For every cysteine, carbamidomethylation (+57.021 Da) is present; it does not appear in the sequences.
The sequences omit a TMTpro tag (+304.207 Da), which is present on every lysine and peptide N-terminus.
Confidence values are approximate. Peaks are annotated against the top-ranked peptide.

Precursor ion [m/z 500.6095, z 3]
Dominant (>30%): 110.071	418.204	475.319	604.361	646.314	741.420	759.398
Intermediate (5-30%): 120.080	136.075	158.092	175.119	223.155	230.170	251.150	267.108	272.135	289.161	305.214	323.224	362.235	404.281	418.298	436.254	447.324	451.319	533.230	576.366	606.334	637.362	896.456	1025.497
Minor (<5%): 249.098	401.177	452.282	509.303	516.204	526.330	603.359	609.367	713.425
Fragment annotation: 175.119 -> y1 +R, 289.161 -> y2 +N, 418.204 -> y3 +E, 533.230 -> y4 +D, 646.314 -> y5 +L, 759.398 -> y6 +L, 896.456 -> y7 +H, 1025.497 -> y8 +E, 362.235 -> b1 +G, 475.319 -> b2 +L, 604.361 -> b3 +E, 741.420 -> b4 +H, 606.334 -> b8^2, 158.092 -> y1-17, 272.135 -> y2-17, 401.177 -> y3-17, 516.204 -> y4-17, 447.324 -> a2, 576.366 -> a3, 713.425 -> a4, 223.155 -> internal HL-28, 249.098 -> internal EH-18, 251.150 -> internal HL, 267.108 -> internal EH, 110.071 -> immonium H, 305.214 -> tag ion
Sequences that fit:
#1 GLEHLLDENR	99%
Modified residues: only the fixed ones
Bond coverage: 9 of 9
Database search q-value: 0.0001
From protein: Cullin-4A (Cul4a, Q3TCH7)
Taxon: Mus musculus
Measured neutral mass: 1498.807 Da
Order not fixed by the main ion series: none

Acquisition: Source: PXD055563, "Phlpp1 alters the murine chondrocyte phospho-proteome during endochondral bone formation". Organism of origin: Mus musculus. Recorded for this sample: material: chondrocytes; extract: total protein (unenriched); fraction: 11. The protein sample was treated with trypsin for digestion. For these measurements the instrument was Orbitrap Fusion Lumos.